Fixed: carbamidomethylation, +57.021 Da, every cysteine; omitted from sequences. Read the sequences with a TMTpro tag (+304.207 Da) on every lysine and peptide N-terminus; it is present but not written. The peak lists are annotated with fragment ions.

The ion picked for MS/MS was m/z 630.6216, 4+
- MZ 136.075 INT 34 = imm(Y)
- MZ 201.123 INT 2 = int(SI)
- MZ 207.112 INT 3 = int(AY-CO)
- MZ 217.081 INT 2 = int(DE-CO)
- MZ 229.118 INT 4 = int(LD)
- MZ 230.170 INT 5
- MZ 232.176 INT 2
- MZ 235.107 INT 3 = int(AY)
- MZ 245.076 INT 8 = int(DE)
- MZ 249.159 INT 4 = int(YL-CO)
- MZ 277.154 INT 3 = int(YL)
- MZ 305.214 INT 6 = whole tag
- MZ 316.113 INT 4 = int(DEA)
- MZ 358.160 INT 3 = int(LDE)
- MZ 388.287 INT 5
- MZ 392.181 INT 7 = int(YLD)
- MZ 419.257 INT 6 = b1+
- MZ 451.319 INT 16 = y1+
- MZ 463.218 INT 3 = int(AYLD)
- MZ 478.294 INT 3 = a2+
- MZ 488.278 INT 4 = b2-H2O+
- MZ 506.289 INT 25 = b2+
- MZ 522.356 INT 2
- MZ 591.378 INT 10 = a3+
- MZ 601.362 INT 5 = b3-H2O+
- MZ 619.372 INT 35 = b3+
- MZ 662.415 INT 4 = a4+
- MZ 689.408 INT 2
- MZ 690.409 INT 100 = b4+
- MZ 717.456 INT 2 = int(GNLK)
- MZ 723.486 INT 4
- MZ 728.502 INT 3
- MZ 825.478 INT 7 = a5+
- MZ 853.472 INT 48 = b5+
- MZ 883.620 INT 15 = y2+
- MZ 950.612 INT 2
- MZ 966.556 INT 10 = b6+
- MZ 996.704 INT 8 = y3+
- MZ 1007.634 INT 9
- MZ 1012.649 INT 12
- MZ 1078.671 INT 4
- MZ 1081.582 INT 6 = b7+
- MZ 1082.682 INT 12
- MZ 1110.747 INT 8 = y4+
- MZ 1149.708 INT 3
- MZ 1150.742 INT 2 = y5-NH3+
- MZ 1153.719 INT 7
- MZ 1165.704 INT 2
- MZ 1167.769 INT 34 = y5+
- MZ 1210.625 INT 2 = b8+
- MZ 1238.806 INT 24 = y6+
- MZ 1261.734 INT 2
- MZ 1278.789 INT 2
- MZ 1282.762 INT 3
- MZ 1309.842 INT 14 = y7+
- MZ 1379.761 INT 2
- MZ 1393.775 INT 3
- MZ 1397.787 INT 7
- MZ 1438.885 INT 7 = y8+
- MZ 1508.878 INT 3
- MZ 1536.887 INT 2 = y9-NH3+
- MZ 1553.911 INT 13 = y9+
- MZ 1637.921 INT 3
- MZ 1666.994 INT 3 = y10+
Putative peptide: NSIAYLDEAAGNLKK
How sure: high
PTMs: only the fixed ones | Formula: C94[13C]21H190N22[15N]6O33 | Intensity explained: 83% | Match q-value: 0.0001 | Protein match: Collagen alpha-1(II) chain (Col2a1, P28481) | Location: 1395-1409 | Species: Mus musculus | Measured neutral mass: 2518.457 Da | Order taken from the database: none

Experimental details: The material is from Mus musculus. Conditions of this sample: material: chondrocytes; extract: total protein (unenriched); fraction: 11. The protease here was trypsin. MS/MS acquired on Orbitrap Fusion Lumos.